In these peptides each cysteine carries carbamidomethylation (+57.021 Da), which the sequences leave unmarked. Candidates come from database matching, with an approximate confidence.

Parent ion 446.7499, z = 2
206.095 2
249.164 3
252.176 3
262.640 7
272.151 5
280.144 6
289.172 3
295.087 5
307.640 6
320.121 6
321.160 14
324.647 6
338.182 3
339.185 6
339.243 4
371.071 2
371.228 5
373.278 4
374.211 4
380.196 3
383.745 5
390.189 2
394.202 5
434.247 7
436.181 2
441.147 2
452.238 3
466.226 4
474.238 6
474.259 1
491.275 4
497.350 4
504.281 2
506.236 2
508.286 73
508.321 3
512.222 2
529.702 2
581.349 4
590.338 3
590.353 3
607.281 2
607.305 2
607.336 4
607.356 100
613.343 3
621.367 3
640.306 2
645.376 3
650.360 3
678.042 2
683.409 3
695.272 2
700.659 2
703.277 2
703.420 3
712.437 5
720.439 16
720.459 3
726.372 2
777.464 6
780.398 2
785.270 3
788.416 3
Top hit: DGLVGLYR [65%] / DGIVGLYR [30%]
The I/L forms fit the peaks equally well.
Assigned peaks, assuming the first: {"338.182": "y2", "508.286": "y4", "607.356": "y5", "703.420": "y6-NH3", "720.439": "y6", "777.464": "y7"}

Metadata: Cleaved with trypsin. Data were collected on timsTOF Pro.